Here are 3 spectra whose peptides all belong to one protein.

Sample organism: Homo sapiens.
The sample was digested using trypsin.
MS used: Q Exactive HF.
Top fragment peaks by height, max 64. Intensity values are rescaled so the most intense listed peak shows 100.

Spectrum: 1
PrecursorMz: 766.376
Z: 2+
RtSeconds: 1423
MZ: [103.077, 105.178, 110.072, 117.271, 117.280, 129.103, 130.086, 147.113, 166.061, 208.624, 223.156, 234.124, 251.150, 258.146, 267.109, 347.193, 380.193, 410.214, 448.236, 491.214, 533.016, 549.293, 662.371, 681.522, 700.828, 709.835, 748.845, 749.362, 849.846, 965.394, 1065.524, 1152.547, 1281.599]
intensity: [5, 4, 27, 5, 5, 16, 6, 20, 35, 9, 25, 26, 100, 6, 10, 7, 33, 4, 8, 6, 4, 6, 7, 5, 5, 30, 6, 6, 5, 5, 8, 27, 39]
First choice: LHESC(+57.02)KDLTTAEK (confidence 0.99)
Interpreted peaks:
110.072: immonium H
129.103: y1-18
130.086: y1-17
147.113: y1
223.156: a2
251.150: b2
258.146: y2-18
267.109: HE internal
347.193: y3
380.193: b3
448.236: y4
549.293: y5
662.371: y6
700.828: y12-18^2+
709.835: y12^2+
1065.524: y9
1152.547: y10
1281.599: y11

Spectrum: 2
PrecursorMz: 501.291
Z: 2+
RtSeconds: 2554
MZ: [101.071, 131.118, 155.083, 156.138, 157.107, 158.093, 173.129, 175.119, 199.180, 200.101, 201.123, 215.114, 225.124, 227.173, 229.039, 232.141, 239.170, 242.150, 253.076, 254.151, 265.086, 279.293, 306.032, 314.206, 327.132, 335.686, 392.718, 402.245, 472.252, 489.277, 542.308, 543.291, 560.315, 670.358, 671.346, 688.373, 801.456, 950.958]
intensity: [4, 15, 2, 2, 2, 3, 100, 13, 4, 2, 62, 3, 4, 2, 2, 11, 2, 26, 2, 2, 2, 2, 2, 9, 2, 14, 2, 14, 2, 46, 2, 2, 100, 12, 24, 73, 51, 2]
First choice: SLLQASGLGR (confidence 0.99)
Interpreted peaks:
101.071: immonium Q
157.107: y1-18
158.093: y1-17
173.129: a2
175.119: y1
199.180: LL-28 internal
200.101: QA internal
201.123: b2
215.114: y2-17
227.173: LL internal
232.141: y2
242.150: LQ internal
314.206: b3
335.686: y7-18^2+
392.718: y8-17^2+
402.245: y4
472.252: y5-17
489.277: y5
542.308: y6-18
543.291: y6-17
560.315: y6
670.358: y7-18
671.346: y7-17
688.373: y7
801.456: y8

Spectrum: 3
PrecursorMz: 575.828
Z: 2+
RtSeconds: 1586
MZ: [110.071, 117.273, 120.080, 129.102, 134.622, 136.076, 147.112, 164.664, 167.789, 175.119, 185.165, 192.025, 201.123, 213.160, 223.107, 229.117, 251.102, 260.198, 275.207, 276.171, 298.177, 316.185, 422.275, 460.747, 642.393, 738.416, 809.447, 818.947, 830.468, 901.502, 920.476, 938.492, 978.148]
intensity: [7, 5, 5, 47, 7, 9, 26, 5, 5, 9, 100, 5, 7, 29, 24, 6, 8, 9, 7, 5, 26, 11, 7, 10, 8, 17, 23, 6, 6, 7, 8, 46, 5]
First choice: LVEASTQFKK (confidence 0.99)
Interpreted peaks:
120.080: immonium F
129.102: y1-18
147.112: y1
185.165: a2
201.123: VE-28 internal
213.160: b2
229.117: VE internal
275.207: y2
276.171: FK internal
422.275: y3
460.747: y8-18^2+
738.416: y6
809.447: y7
920.476: y8-18
938.492: y8

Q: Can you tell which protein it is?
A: Solute carrier family 12 member 1 (SLC12A1, Q13621).

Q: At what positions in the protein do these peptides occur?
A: SLLQASGLGR (762-771), LVEASTQFKK (895-904), LHESCKDLTTAEK (1000-1012).

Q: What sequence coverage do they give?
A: The sequence coverage is 33 of 1099 residues, equal to 3%.